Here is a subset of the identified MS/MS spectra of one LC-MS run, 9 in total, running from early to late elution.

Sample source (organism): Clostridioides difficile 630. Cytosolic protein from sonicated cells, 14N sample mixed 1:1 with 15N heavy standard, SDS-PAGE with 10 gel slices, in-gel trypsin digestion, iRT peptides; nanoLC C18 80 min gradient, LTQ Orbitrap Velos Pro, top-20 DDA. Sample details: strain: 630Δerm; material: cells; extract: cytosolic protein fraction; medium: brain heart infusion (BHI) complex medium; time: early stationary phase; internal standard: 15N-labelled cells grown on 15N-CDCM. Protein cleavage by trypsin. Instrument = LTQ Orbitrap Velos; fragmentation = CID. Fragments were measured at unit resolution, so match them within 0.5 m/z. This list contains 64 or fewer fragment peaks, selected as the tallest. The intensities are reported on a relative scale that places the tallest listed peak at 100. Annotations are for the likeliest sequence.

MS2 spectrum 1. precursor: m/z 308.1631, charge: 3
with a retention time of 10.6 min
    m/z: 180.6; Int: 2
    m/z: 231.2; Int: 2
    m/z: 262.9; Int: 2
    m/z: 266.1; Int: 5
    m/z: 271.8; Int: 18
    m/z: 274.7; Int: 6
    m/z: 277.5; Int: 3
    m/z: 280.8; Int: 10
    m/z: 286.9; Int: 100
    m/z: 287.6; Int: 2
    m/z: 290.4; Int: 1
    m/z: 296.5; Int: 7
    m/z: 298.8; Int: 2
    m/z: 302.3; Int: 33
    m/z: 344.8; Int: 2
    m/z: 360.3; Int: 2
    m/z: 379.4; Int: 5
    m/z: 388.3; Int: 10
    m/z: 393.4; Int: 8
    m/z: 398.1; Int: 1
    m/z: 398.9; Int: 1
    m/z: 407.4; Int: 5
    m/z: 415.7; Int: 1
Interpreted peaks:
y4++	231.2
parent-H2O+++	302.3
y6++	344.8
y7++	388.3
Likeliest peptide: M[Oxidation]SNLTGRK
P(correct): 0.99
Other candidates: none

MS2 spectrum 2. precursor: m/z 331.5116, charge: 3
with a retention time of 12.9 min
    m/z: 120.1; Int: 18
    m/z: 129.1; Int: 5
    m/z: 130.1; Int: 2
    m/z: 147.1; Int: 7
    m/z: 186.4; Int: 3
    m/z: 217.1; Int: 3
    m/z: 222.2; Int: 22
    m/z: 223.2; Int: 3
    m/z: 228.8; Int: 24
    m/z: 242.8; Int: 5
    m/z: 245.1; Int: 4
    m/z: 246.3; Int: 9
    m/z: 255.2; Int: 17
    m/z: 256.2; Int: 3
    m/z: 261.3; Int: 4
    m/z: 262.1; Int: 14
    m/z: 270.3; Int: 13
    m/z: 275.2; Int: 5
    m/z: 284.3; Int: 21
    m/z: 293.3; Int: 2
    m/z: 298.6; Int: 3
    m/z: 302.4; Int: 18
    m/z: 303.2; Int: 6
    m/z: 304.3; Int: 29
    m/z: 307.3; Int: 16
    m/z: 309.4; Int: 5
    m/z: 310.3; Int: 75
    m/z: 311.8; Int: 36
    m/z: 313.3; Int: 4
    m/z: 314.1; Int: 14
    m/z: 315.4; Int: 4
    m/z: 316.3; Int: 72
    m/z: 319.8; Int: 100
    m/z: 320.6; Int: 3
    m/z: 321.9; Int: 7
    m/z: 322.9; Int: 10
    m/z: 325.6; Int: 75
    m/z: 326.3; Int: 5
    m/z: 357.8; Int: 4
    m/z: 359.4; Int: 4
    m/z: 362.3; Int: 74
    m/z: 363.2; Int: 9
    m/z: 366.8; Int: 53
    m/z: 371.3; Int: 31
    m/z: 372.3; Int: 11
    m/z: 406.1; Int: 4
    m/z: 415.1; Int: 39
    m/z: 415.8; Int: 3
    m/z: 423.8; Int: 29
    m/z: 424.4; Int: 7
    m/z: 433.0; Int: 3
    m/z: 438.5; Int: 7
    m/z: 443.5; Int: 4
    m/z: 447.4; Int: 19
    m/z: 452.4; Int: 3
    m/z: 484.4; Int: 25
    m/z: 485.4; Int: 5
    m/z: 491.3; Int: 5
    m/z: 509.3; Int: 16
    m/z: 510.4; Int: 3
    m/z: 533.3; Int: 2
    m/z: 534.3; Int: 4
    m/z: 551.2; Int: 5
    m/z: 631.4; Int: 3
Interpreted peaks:
y1	147.1
y4-H2O++	246.3
y4++	255.2
y2	275.2
b5-H2O++	307.3
y5++	311.8
b5++	316.3
parent-H2O+++	325.6
y3	362.3
y3 isotope	363.2
b3	371.3
b3 isotope	372.3
b7++	423.8
y7++	447.4
b4	484.4
b4 isotope	485.4
y4	509.3
y4 isotope	510.4
b5	631.4
Likeliest peptide: VRDLM[Oxidation]SQK
P(correct): 0.99
Other candidates: none

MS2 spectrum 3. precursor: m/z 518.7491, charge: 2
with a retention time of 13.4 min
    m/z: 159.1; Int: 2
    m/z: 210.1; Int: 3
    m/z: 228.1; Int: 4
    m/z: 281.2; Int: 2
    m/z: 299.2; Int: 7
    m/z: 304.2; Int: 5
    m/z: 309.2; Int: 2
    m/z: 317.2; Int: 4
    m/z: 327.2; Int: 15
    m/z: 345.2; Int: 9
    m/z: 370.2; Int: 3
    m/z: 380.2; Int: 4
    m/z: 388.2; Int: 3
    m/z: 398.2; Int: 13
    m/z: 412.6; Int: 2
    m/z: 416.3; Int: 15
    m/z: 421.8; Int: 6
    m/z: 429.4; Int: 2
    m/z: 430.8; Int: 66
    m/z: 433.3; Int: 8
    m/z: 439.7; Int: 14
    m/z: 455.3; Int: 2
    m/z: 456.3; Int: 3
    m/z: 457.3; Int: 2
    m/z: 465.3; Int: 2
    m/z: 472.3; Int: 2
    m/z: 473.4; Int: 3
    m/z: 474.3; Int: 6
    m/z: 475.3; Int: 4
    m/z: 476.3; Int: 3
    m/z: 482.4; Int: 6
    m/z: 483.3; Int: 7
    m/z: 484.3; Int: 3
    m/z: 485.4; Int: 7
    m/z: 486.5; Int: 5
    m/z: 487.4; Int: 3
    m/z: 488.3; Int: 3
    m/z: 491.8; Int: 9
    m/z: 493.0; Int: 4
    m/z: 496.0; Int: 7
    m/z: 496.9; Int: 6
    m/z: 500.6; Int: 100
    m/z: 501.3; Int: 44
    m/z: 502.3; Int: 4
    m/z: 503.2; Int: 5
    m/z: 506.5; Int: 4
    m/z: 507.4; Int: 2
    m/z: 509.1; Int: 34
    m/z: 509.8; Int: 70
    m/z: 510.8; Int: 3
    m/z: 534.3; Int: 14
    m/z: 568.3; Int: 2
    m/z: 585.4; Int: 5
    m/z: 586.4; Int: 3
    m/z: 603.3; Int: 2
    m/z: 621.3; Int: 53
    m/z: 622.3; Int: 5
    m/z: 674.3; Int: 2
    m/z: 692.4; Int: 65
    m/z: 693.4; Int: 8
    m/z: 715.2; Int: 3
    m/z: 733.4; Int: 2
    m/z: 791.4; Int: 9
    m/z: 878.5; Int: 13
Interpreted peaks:
b2	159.1
b3-H2O	228.1
y2	304.2
a4	317.2
b4-H2O	327.2
b4	345.2
b5-H2O	398.2
b5	416.3
y8-H2O++	430.8
y3	433.3
y8++	439.7
y9++	483.3
b6	503.2
parent-H2O++	509.8
y4	534.3
y5-H2O	603.3
y5	621.3
y5 isotope	622.3
y6-H2O	674.3
y6	692.4
y6 isotope	693.4
b8	733.4
y7	791.4
y8	878.5
Likeliest peptide: ASSVASTEER
P(correct): 0.99
Other candidates: none

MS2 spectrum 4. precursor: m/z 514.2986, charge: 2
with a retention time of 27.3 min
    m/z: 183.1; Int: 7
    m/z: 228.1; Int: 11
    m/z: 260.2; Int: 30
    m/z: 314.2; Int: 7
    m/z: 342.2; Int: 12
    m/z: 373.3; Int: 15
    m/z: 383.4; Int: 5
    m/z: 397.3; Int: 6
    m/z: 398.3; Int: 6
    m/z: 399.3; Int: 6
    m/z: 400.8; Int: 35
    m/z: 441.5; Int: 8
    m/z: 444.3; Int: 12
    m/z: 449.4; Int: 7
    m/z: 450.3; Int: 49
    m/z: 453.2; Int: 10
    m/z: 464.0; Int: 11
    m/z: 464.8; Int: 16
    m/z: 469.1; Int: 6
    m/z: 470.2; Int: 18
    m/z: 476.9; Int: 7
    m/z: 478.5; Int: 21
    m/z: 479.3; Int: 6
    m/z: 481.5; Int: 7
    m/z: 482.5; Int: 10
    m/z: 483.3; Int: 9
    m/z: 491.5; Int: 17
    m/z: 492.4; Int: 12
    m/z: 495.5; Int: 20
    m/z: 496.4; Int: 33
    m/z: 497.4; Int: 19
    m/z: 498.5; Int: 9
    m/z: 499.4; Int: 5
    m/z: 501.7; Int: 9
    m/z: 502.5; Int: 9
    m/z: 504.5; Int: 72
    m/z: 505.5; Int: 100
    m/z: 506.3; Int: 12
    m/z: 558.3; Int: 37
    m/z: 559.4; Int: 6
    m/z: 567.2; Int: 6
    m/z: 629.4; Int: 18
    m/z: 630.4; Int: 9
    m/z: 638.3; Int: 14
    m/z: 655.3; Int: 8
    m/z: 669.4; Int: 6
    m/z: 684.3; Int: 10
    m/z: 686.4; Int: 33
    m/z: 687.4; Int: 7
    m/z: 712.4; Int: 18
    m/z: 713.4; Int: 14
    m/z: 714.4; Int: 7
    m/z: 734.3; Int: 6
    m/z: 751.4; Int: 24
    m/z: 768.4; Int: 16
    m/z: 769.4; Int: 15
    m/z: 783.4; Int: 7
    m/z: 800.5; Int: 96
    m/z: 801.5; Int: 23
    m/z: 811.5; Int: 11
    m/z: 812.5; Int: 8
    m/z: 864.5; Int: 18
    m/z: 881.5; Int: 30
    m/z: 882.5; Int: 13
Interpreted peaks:
b3	228.1
y2	260.2
a4	314.2
b4	342.2
y3	373.3
y7++	400.8
y4	444.3
y8++	450.3
b5-NH3	453.2
b5	470.2
parent-H2O++	505.5
y5	558.3
y5 isotope	559.4
b6-NH3	567.2
b7-NH3	638.3
b7	655.3
y6-NH3	669.4
y6	686.4
y6 isotope	687.4
b8-NH3	751.4
b8	768.4
y7-NH3	783.4
y7	800.5
y7 isotope	801.5
b9-NH3	864.5
b9	881.5
Likeliest peptide: AGVNQNAIIK
P(correct): 0.99
Other candidates: none

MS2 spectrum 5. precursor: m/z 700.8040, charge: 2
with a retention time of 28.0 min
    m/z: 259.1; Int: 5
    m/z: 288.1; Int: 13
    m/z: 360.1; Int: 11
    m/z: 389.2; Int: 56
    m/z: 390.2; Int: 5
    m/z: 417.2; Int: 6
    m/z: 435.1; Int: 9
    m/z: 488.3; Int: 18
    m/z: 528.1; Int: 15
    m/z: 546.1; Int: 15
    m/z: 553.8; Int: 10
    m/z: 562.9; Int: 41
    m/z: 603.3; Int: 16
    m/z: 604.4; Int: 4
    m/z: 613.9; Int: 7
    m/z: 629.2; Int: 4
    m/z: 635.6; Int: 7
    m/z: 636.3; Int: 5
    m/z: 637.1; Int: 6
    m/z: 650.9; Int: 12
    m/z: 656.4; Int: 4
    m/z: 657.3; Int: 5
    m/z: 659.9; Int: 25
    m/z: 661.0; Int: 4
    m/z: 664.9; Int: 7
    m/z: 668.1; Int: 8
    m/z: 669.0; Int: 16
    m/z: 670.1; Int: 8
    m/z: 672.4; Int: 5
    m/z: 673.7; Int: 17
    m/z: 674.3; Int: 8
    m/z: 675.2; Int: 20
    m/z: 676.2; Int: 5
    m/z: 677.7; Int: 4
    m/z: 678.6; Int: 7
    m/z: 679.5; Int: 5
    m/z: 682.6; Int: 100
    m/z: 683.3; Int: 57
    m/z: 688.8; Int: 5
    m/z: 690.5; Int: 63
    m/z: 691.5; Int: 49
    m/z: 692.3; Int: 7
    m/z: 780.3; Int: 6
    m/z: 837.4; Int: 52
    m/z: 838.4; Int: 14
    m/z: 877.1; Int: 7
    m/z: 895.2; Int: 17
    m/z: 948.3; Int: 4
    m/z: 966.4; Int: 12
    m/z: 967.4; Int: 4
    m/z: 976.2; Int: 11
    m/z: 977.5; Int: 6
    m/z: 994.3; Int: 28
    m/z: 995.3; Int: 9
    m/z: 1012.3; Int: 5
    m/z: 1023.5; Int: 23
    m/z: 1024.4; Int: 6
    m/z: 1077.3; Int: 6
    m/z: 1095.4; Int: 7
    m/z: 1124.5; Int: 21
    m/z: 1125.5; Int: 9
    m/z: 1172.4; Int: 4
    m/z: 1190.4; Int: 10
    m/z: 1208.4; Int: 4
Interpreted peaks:
b2-H2O	259.1
y2	288.1
b3-H2O	360.1
y3	389.2
y3 isotope	390.2
b4-H2O	417.2
b4	435.1
y4	488.3
b5-H2O	546.1
y10-H2O++	553.8
y10++	562.9
y5	603.3
y5 isotope	604.4
y11++	636.3
y6-H2O	672.4
y6	690.5
b7-H2O	780.3
y7	837.4
y7 isotope	838.4
b8-H2O	895.2
y8-H2O	948.3
y8	966.4
y8 isotope	967.4
b9-H2O	994.3
b9-H2O isotope	995.3
b9	1012.3
y9	1023.5
y9 isotope	1024.4
b10-H2O	1095.4
y10	1124.5
y10 isotope	1125.5
b11-H2O	1208.4
Likeliest peptide: EM[Oxidation]TGEM[Oxidation]SDVTLR
P(correct): 0.99
Other candidates: none

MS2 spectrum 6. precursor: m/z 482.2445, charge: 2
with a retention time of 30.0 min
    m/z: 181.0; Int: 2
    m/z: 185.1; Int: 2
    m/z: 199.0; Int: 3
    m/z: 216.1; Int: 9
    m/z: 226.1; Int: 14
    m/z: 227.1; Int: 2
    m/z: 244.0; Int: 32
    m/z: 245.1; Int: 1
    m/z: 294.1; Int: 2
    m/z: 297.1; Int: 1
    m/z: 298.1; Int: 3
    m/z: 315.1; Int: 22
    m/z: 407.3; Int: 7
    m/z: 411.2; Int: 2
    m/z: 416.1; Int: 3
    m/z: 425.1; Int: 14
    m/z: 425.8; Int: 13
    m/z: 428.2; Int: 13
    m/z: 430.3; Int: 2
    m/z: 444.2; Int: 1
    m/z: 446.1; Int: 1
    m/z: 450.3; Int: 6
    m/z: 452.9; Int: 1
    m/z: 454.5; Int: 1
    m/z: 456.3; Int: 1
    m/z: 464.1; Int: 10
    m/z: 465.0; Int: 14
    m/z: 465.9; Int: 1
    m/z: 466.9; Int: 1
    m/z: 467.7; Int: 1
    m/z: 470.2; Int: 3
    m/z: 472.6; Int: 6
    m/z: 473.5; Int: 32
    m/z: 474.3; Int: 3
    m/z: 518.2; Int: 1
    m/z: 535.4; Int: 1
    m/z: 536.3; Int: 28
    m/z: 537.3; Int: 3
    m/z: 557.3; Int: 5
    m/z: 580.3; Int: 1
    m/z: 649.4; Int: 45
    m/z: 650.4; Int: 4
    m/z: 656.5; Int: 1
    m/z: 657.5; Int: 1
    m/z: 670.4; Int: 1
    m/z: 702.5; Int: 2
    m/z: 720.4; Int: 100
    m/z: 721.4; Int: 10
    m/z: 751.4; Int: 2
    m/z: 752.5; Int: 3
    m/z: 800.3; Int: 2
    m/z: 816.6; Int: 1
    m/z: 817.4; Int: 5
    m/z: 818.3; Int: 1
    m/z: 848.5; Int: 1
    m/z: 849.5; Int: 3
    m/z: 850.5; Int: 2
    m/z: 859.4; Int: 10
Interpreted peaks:
a2	216.1
b2-H2O	226.1
b2	244.0
y2	294.1
b3-NH3	298.1
b3	315.1
y3	407.3
y7++	425.1
b4	428.2
parent-H2O++	473.5
y4	536.3
y4 isotope	537.3
b5	557.3
y5	649.4
y5 isotope	650.4
y6	720.4
y6 isotope	721.4
b7-NH3	800.3
b7	817.4
b7 isotope	818.3
y7	849.5
y7 isotope	850.5
Likeliest peptide: NEALELM[Oxidation]K
P(correct): 0.99
Other candidates: none

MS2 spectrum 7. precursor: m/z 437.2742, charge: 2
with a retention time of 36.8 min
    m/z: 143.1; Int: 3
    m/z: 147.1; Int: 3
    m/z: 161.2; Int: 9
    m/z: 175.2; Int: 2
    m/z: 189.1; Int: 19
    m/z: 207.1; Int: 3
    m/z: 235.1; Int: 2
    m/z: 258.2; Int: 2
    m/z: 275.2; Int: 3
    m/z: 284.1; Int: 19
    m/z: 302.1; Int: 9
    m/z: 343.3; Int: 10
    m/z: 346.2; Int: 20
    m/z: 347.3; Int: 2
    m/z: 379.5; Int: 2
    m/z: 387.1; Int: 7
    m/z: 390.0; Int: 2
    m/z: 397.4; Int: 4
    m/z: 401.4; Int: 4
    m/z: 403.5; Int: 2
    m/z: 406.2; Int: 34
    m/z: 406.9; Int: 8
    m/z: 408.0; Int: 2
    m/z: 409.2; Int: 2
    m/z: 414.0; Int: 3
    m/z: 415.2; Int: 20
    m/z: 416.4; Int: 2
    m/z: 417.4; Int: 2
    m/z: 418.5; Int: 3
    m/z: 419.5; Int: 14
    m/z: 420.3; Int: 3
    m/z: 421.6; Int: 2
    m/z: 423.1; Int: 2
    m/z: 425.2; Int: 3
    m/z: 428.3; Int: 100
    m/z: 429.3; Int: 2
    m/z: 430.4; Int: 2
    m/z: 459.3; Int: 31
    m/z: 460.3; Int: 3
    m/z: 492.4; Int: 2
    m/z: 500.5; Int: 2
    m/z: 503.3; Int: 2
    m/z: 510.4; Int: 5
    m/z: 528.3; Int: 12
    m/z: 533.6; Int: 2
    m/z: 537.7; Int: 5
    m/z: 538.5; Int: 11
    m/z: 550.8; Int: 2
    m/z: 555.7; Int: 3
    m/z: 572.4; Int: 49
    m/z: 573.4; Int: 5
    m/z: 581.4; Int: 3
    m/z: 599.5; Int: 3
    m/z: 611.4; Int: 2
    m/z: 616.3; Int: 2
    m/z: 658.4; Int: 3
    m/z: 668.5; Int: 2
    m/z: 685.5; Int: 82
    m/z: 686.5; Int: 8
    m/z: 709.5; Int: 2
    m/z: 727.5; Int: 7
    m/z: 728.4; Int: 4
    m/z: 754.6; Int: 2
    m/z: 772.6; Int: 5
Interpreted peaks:
y1	147.1
a2	161.2
b2	189.1
y2-NH3	258.2
y2	275.2
b3-H2O	284.1
b3	302.1
y6++	343.3
y3	346.2
b4	415.2
b4 isotope	416.4
parent-H2O++	428.3
y4	459.3
y4 isotope	460.3
b5-H2O	510.4
b5	528.3
y5	572.4
y5 isotope	573.4
b6-H2O	581.4
b6	599.5
y6-NH3	668.5
y6	685.5
y6 isotope	686.5
b7-H2O	709.5
b7	727.5
b7 isotope	728.4
y7	772.6
Likeliest peptide: TSLLLAQK
P(correct): 0.99
Other candidates: none

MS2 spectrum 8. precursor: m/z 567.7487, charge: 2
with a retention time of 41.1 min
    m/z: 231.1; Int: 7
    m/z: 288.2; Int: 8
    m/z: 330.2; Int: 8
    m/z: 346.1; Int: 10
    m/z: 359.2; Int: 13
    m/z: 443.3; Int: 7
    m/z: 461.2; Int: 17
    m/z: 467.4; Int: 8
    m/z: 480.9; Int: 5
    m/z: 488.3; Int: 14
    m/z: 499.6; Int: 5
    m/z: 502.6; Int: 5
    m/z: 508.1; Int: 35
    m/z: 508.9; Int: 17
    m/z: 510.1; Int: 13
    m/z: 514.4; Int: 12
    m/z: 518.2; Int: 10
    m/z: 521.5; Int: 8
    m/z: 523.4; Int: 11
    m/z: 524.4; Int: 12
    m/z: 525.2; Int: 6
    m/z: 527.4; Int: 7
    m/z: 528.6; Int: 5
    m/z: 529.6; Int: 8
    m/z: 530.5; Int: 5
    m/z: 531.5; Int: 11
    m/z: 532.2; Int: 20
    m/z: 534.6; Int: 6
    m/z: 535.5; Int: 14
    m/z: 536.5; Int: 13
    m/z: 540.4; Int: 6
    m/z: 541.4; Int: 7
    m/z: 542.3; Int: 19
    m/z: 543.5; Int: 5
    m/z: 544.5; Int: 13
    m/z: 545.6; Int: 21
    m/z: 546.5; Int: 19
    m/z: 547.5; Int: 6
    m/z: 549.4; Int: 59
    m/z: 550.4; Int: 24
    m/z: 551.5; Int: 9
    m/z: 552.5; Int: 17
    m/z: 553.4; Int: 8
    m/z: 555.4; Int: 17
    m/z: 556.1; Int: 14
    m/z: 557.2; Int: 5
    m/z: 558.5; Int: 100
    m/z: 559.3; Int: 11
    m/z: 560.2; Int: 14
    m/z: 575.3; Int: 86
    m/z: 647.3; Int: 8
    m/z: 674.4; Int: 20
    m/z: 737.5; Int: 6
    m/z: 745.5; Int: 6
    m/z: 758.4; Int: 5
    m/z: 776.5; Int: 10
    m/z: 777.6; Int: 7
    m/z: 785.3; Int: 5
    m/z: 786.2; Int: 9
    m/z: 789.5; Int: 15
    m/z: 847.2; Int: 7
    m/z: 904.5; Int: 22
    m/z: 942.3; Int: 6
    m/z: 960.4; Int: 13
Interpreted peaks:
b2	231.1
b3	346.1
y3	359.2
b4-H2O	443.3
b4	461.2
y4	488.3
a5	532.2
b5-H2O	542.3
parent-H2O++	558.5
b5	560.2
y5	575.3
b6	647.3
y6	674.4
b7-H2O	758.4
y7	789.5
b8	847.2
y8	904.5
b9-H2O	942.3
b9	960.4
Likeliest peptide: DDDDVSEALR
P(correct): 0.99
Other candidates: none

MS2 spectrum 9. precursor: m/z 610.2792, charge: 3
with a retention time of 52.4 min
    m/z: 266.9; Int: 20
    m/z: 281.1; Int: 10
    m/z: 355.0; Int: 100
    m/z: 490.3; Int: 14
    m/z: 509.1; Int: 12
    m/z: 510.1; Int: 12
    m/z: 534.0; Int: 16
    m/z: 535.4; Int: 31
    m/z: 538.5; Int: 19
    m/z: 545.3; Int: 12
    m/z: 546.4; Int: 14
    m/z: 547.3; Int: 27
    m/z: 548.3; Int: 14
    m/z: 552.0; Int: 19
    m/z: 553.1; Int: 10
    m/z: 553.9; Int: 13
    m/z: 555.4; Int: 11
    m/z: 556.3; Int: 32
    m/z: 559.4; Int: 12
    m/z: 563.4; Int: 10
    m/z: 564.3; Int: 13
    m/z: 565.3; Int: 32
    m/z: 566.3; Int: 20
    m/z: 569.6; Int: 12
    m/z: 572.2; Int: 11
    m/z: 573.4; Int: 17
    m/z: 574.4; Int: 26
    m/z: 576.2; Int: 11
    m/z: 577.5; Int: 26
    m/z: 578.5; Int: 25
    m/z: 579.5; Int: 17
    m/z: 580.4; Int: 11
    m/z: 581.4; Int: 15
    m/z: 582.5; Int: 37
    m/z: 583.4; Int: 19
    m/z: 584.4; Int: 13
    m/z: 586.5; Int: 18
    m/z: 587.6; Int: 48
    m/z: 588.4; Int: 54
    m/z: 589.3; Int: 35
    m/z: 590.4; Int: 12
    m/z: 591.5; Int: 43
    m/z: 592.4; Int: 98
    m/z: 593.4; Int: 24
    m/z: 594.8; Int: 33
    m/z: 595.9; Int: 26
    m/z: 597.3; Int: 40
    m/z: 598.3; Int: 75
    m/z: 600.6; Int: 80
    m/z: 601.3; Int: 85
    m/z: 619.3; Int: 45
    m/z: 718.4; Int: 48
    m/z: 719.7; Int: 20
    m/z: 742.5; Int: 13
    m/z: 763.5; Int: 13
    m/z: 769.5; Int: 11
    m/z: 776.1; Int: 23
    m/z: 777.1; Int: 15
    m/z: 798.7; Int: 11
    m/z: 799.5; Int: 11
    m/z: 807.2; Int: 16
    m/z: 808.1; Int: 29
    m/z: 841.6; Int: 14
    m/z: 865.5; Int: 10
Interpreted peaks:
y4 or y8++	490.3
y9++	534.0
b9++	556.3
y5	619.3
y6	718.4
y7	865.5
Likeliest peptide: EFENENSNFVETEIK
P(correct): 0.90
Other candidates: none